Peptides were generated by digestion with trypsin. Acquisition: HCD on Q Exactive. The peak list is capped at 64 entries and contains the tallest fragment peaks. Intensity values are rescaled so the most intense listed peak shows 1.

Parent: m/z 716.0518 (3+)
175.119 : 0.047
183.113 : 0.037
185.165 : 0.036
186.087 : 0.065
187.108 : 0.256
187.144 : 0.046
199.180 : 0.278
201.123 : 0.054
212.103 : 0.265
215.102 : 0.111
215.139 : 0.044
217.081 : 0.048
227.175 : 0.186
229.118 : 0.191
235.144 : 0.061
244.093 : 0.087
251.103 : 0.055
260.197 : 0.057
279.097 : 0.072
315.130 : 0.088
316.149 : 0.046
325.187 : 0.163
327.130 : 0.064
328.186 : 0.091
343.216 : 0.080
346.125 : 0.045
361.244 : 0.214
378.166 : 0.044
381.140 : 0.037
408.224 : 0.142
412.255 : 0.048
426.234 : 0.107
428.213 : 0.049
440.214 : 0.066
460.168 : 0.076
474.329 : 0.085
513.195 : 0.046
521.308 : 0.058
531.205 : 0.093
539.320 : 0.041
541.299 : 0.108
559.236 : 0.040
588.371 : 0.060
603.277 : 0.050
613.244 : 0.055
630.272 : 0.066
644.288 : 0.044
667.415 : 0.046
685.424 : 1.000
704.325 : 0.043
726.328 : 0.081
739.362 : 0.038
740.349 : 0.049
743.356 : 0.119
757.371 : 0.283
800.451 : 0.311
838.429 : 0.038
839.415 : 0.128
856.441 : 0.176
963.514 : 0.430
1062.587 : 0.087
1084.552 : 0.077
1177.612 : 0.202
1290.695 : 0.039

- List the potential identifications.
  {"IIANETDVIDVYDPNLTLK": "firm"}

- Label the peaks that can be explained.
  {"260.197": "y2", "361.244": "y3", "474.329": "y4", "588.371": "y5", "685.424": "y6", "343.216": "y6^2", "800.451": "y7", "963.514": "y8", "1062.587": "y9", "1177.612": "y10", "1290.695": "y11", "227.175": "b2", "412.255": "b4", "541.299": "b5", "757.371": "b7", "856.441": "b8", "1084.552": "b10", "667.415": "y6-H2O", "739.362": "b7-H2O", "740.349": "b7-NH3", "838.429": "b8-H2O", "839.415": "b8-NH3", "199.180": "a2", "186.087": "internal AN", "187.108": "internal DV-CO", "187.144": "internal LT-CO", "201.123": "internal ID-CO", "212.103": "internal PN", "215.102": "internal DV", "215.139": "internal LT", "217.081": "internal TD", "229.118": "internal ID", "244.093": "internal NE", "251.103": "internal YD-CO", "279.097": "internal YD", "315.130": "internal ANE", "316.149": "internal TDV", "325.187": "internal PNL", "327.130": "internal DPN", "328.186": "internal DVI", "346.125": "internal ETD", "378.166": "internal DVY", "426.234": "internal PNLT", "428.213": "internal IANE", "440.214": "internal DPNL", "460.168": "internal NETD", "539.320": "internal PNLTL"}